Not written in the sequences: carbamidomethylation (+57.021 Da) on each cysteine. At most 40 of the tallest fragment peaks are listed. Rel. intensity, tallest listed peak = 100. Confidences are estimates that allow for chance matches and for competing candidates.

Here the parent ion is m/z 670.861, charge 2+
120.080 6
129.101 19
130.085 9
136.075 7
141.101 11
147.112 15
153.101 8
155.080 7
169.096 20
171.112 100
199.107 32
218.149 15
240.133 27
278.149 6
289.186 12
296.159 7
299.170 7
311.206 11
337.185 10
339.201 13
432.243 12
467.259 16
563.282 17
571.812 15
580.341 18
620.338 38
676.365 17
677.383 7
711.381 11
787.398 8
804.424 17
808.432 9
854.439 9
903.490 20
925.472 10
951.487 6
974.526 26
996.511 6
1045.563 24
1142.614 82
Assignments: 147.112 [y1 +K], 218.149 [y2 +A], 289.186 [y3 +A], 432.243 [y4 +E(me)], 563.282 [y5 +M], 676.365 [y6 +L], 804.424 [y7 +Q], 903.490 [y8 +V], 974.526 [y9 +A], 1045.563 [y10 +A], 1142.614 [y11 +P], 571.812 [y11^2], 620.338 [y12^2 +P], 199.107 [b2 +TP], 296.159 [b3 +P], 129.101 [y1-H2O], 130.085 [y1-NH3], 787.398 [y7-NH3], 278.149 [b3-H2O], 171.112 [a2], 141.101 [internal PA-CO], 169.096 [internal PA], 240.133 [internal PAA], 299.170 [internal AVQ], 337.185 [internal PPAA], 339.201 [internal PAAV], 467.259 [internal PAAVQ], 580.341 [internal PAAVQL]
Plausible peptides: {"TPPAAVQLME(me)AAK": 0.90}
Modifications: methylation on E10; Monoisotopic mass: 1339.7170 Da; Backbone bonds with an ion: 12 of 12; Protein: Large ribosomal subunit protein uL11 (rplK, A5FIK2); Residues: 72-84; Taxon: Flavobacterium johnsoniae; Neutral mass: 1339.707 Da

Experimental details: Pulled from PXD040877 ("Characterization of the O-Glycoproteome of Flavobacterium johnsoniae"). Species sampled: Flavobacterium johnsoniae UW101. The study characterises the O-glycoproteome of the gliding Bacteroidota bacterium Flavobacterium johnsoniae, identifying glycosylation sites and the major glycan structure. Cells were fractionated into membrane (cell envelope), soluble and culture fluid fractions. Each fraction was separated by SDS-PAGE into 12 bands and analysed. Sample conditions: strain: UW101; material: soluble fraction; extract: SDS-PAGE gel bands, trypsin digest. Digestion of the proteins employed trypsin. Acquisition was done on Orbitrap Fusion Lumos.